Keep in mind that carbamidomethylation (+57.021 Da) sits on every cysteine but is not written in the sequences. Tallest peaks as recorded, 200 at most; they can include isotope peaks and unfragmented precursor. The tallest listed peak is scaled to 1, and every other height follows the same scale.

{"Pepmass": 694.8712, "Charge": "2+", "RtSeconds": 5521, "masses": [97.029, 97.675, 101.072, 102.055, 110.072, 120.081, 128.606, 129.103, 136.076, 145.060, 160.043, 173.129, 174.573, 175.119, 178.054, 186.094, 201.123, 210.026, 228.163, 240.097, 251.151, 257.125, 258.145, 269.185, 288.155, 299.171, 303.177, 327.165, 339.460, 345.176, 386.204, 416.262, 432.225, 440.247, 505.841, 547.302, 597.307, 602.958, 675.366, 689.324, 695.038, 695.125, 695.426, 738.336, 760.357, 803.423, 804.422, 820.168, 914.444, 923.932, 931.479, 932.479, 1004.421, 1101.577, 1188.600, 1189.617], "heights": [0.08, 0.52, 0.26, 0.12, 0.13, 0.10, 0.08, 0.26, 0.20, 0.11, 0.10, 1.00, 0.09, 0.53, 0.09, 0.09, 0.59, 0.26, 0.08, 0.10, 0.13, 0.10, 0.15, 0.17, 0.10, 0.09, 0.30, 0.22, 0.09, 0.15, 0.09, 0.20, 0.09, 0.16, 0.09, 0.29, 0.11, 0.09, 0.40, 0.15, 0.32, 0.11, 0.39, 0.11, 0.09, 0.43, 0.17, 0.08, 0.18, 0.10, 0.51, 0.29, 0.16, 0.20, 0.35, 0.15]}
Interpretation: SLSGLQQQMLQR
Match confidence: 0.99
Elemental formula: C57H101N19O19S | Theoretical neutral mass: 1387.7242 Da | Precursor error: +2.6 ppm | From protein: Uncharacterized protein (LtaPh_0704600, A0A640K9I7) | Position in protein: 58-69
Fragment annotation: 175.119 is y1 | 303.177 is y2 | 416.262 is y3 | 547.302 is y4 | 675.366 is y5 | 803.423 is y6 | 931.479 is y7 | 1101.577 is y9 | 1188.600 is y10 | 201.123 is b2 | 288.155 is b3 | 345.176 is b4 | 914.444 is y7-NH3 | 327.165 is b4-H2O | 440.247 is b5-H2O | 173.129 is a2 | 145.060 is internal SG | 257.125 is internal QQ | 258.145 is internal LSG | 299.171 is internal GLQ | 386.204 is internal SGLQ | 101.072 is immonium Q | 804.422 is y6 13C | 932.479 is y7 13C

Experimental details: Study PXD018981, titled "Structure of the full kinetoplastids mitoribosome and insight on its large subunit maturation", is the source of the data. The study covers Leishmania tarentolae and Trypanosoma cruzi cruzi. The digest was prepared with trypsin. Spectra were recorded on Q Exactive using HCD fragmentation.